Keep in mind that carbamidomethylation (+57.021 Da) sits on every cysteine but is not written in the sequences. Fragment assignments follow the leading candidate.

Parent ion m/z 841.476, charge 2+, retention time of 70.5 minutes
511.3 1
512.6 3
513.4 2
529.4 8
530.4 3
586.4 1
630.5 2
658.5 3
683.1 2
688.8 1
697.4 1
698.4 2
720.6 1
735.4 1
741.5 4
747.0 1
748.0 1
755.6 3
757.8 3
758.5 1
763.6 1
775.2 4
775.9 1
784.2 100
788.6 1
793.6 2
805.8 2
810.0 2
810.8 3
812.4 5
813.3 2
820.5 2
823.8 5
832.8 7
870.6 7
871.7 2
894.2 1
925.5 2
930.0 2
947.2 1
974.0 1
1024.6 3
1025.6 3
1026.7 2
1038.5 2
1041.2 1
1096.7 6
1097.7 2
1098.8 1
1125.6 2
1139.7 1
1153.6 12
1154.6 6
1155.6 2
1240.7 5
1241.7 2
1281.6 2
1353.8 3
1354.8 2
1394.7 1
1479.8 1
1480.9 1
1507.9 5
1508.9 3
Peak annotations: 529.4 -> y4; 530.4 -> y4 iso1; 658.5 -> y5; 755.6 -> y13^2; 784.2 -> y14^2; 812.4 -> b8; 813.3 -> b8 iso1; 870.6 -> y7; 871.7 -> y7 iso1; 1024.6 -> b10; 1096.7 -> y9; 1097.7 -> y9 iso1; 1153.6 -> b11 or y10; 1240.7 -> y11; 1241.7 -> y11 iso1; 1281.6 -> b12; 1353.8 -> y12; 1354.8 -> y12 iso1; 1507.9 -> b14; 1508.9 -> b14 iso1
Interpretation: DGRLSGPELVEQLIR (firm, 99%)
Chemical formula: C72H124N22O24
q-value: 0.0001

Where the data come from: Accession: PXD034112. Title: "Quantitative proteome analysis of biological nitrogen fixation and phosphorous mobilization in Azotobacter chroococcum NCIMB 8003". Recorded for this sample: organism: Azotobacter chroococcum; strain: NCIMB 8003; material: cells. Proteolysis: trypsin. Precursors were fragmented using CID; instrument: Orbitrap Fusion. Expect fragment mass errors of up to 0.5 m/z.